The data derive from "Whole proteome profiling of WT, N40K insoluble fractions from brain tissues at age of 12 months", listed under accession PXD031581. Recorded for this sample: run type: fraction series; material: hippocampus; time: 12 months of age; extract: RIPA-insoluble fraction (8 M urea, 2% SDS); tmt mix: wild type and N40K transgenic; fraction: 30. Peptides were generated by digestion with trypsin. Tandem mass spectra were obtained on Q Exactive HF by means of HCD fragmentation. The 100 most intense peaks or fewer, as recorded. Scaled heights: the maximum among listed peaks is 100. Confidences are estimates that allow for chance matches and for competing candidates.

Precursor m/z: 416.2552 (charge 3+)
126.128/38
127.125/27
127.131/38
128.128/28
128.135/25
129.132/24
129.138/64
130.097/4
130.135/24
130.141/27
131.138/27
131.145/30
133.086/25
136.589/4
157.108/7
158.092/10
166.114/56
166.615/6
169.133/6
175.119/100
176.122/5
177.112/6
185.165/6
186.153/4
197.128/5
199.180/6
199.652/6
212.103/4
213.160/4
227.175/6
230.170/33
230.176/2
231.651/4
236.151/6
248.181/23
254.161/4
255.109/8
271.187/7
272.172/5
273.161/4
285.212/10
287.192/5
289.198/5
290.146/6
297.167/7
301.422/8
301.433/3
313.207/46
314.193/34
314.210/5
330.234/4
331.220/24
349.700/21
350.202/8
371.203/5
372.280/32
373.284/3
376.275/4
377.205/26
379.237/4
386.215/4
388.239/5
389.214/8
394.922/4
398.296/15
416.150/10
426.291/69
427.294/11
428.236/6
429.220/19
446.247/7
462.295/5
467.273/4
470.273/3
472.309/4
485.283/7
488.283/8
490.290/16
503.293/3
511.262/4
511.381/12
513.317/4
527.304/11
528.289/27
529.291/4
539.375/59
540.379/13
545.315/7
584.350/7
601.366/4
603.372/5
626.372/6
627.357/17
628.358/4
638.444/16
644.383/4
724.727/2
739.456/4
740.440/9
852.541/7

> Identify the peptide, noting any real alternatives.
[+229.1629]-M[+15.9949]ILVVDRR - 99%

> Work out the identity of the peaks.
- 126.128: reporter ion
- 127.125: reporter ion
- 127.131: reporter ion
- 128.128: reporter ion
- 128.135: reporter ion
- 129.132: reporter ion
- 129.138: reporter ion
- 130.135: reporter ion
- 130.141: reporter ion
- 131.138: reporter ion
- 131.145: reporter ion
- 157.108: y1-18
- 158.092: y1-17
- 166.114: y2^2
- 166.615: y2^2 iso1
- 175.119: y1
- 176.122: y1 iso1
- 230.170: cleaved tag
- 273.161: y4^2
- 313.207: y2-18
- 314.193: y2-17
- 314.210: y2-18 iso1
- 331.220: y2
- 371.203: int. VDR
- 377.205: b1
- 379.237: y6^2
- 394.922: precursor-64^3
- 426.291: b2-64
- 427.294: b2-64 iso1
- 428.236: y3-18
- 429.220: y3-17
- 446.247: y3
- 462.295: a2
- 470.273: int. VVDR
- 490.290: b2
- 527.304: y4-18
- 528.289: y4-17
- 529.291: y4-17 iso1
- 539.375: b3-64
- 540.379: b3-64 iso1
- 545.315: y4
- 603.372: b3
- 626.372: y5-18
- 627.357: y5-17
- 628.358: y5-17 iso1
- 638.444: b4-64
- 644.383: y5
- 739.456: y6-18
- 740.440: y6-17
- 852.541: y7-18

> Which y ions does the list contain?
y1, y2, y3, y4, y5 and y6.